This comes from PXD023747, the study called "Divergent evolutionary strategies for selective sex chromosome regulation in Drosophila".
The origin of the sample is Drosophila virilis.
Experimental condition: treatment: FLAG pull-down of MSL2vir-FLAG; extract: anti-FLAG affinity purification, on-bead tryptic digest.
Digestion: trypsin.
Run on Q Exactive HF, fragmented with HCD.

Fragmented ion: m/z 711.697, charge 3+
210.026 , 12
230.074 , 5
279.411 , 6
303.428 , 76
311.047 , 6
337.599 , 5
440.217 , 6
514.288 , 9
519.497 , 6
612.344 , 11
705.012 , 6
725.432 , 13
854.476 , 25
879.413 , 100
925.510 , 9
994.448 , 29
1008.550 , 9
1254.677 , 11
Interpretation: AIRDGVIEATLDPAQNYMR [strong, 90%]
Elemental formula: C91H149N27O30S | Matched intensity: 62% | Bonds covered: 6 of 18 | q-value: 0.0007 | Species: Drosophila virilis | Measured neutral mass: 2132.069 Da | Residues whose order the peaks leave open: A1-V6, T10-L11, P13-R19
Ions assigned:
y7(2+): 440.217
b6: 612.344
b7: 725.432
b8: 854.476
y7: 879.413
b9: 925.510
y8: 994.448
b10-18: 1008.550
b12: 1254.677